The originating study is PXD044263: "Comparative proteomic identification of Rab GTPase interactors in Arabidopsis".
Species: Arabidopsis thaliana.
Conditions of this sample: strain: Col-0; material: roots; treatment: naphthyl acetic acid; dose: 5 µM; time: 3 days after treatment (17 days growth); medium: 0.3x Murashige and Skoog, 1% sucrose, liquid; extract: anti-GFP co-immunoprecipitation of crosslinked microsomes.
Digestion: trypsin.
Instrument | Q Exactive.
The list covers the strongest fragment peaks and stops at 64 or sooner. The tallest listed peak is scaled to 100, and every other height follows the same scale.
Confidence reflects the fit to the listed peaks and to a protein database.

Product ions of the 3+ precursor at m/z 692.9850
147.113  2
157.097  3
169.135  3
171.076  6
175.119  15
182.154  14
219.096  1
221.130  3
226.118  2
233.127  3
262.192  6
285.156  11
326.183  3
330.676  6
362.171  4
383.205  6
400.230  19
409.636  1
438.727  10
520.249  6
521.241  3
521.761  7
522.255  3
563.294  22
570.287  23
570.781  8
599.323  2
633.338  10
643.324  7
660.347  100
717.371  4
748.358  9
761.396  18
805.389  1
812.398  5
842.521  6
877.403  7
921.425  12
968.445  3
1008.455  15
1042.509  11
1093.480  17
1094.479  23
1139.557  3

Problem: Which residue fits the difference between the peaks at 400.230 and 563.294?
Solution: For a gap of 163.064, the match is tyrosine (Y), with residue mass 163.063.

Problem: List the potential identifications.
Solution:
- GVQYKGDGYTSC(+57.02)TPYGPAR, confident, 99%

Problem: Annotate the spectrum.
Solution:
m/z 660.347: y(6)+
m/z 563.294: y(5)+
m/z 400.230: y(4)+
m/z 761.396: y(7)+
m/z 1008.455: y(9)+
m/z 175.119: y(1)+
m/z 921.425: y(8)+
m/z 285.156: b(3)+
m/z 633.338: b(6)+
m/z 748.358: b(7)+
m/z 643.324: y(6)-NH3+
m/z 330.676: y(6)++
m/z 383.205: y(4)-NH3+
m/z 362.171: internal TPY
m/z 968.445: b(9)+
m/z 157.097: b(2)+
m/z 326.183: y(3)-NH3+
m/z 226.118: internal GPA
m/z 805.389: b(8)+